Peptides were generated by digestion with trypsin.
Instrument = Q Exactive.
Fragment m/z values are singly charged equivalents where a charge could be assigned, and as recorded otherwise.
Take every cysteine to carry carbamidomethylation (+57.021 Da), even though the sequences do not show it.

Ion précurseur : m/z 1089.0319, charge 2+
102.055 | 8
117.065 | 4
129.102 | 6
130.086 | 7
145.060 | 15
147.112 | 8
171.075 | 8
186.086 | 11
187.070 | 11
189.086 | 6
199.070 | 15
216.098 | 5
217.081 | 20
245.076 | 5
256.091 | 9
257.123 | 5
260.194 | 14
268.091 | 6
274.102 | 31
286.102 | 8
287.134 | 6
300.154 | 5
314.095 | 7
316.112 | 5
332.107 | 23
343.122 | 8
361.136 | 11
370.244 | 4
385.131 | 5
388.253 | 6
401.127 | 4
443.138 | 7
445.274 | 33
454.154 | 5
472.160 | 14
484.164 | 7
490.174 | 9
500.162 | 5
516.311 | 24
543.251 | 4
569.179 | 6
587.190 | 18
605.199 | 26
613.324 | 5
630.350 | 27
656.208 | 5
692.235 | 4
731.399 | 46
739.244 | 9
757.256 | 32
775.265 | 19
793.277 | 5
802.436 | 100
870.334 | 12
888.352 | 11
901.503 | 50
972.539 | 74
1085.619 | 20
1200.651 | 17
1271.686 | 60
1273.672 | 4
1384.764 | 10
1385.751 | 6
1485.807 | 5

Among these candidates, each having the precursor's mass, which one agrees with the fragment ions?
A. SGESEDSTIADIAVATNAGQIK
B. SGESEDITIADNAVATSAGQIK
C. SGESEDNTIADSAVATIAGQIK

A

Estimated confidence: almost certain, 99%
What each peak is:
imm(E) 102.055
a2 117.065
y1-H2O 129.102
y1-NH3 130.086
b2 145.060
y1 147.112
int ST-H2O 171.075
int NA 186.086
int GE 187.070
int ST 189.086
int ES-H2O 199.070
int TN 216.098
int ES 217.081
int ED 245.076
b3-H2O 256.091
int AGQ 257.123
y2 260.194
b3 274.102
int ATN 287.134
int IAD 300.154
int SED-H2O 314.095
int SED 332.107
b4-H2O 343.122
b4 361.136
y3-H2O 370.244
y3 388.253
y4 445.274
b5-H2O 472.160
b5 490.174
y5 516.311
b6-H2O 587.190
b6 605.199
y6-NH3 613.324
y6 630.350
b7 692.235
y7 731.399
b8-H2O 775.265
b8 793.277
y8 802.436
b9-H2O 888.352
y9 901.503
y10 972.539
y11 1085.619
y12 1200.651
y13 1271.686
y14 1384.764
y15 1485.807